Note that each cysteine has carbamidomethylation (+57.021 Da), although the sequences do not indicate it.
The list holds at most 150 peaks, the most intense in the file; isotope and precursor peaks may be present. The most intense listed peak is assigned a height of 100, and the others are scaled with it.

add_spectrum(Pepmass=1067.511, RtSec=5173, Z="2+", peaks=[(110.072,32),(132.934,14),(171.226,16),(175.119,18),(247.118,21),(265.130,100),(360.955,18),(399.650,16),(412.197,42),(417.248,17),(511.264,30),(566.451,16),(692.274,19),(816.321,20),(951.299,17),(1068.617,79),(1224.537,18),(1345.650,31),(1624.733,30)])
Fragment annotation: y1 +R = 175.119; y3 +EL = 417.248; y12 = 1345.650; b2 +(+27.99)-VH = 265.130; b3 +F = 412.197; b4 +V = 511.264; b2-H2O = 247.118; Imm-H = 110.072
Sequences that fit:
1. (+27.99)-VHFVDYGNIEEVTADELR (40%)
Measured neutral mass: 2133.007 Da

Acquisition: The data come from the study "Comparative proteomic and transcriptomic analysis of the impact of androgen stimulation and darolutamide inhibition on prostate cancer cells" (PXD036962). Material from Homo sapiens was analysed. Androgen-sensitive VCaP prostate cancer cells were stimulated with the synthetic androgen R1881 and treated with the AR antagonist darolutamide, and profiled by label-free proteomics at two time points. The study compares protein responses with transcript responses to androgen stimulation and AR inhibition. Sample details: strain: VCaP; material: prostate cancer cell line. Digest: trypsin. Which instrument and fragmentation? Q Exactive Plus and HCD.